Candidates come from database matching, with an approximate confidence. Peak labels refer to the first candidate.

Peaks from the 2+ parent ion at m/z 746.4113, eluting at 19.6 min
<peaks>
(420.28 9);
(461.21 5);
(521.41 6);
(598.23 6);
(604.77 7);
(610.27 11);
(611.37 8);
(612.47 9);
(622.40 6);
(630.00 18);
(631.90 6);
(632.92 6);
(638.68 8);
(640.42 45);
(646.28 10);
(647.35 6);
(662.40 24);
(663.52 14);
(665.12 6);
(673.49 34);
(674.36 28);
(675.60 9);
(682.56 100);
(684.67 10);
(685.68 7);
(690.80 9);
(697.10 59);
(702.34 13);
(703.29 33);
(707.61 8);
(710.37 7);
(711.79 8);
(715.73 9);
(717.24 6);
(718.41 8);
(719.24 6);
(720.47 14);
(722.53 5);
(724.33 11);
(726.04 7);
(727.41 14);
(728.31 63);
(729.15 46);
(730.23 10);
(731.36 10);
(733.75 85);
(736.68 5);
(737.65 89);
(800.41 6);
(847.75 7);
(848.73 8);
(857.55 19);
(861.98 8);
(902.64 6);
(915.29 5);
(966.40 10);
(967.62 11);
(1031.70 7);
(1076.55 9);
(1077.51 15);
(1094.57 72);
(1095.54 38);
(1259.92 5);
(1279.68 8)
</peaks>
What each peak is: -
Match: unknown
Neutral mass: 1490.808 Da

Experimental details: Species: Mus musculus. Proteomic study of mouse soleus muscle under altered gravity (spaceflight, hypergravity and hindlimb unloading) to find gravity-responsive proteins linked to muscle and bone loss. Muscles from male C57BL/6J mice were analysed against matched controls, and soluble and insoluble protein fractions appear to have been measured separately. Sample details: strain: C57BL/6J; material: soleus muscle; treatment: hypergravity. Protein cleavage by trypsin. The data come from LTQ Orbitrap Elite. Low-resolution MS/MS; allow 0.5 m/z on fragment masses.